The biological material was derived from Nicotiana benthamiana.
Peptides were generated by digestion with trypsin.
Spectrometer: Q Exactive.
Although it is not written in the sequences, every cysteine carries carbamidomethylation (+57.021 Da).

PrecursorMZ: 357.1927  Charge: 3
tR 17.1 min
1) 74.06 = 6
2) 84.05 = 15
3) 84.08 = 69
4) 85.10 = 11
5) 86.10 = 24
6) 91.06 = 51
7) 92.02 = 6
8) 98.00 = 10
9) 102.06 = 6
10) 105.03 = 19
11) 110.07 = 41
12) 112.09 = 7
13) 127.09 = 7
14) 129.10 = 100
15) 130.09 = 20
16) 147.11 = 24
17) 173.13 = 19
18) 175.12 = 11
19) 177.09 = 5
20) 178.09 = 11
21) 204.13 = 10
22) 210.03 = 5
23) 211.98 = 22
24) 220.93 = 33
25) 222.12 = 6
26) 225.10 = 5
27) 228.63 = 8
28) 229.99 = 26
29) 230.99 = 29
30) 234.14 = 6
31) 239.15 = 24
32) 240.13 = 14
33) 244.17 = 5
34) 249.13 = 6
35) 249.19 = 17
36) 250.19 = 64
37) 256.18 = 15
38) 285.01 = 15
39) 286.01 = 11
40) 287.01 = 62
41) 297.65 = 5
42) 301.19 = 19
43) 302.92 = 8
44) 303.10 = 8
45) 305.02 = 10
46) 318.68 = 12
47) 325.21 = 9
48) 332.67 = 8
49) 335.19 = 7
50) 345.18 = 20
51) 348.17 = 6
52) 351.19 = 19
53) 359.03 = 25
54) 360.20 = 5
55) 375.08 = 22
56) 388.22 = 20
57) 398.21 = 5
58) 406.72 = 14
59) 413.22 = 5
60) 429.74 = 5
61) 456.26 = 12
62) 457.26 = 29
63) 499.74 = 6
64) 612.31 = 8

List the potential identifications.
EKSLSHSPGK
Confidence in the match: very strong

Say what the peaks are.
ion	m/z
y1 +K	147.11
y1²⁺	74.06
y2 +G	204.13
y3 +P	301.19
y4 +S	388.22
y6 +SH	612.31
y8²⁺ +SL	406.72
y1-H2O	129.10
y1-NH3	130.09
y6-H2O²⁺	297.65
b2-H2O	240.13
b6-H2O²⁺	332.67
a1	102.06
prec-H2O³⁺	351.19
immonium E-H2O	84.05
immonium K-NH3	84.08
immonium L/I	86.10
immonium H	110.07

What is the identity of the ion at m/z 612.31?
That peak, m/z 612.31, is y6: the last 6 residues (SHSPGK), charge 1+.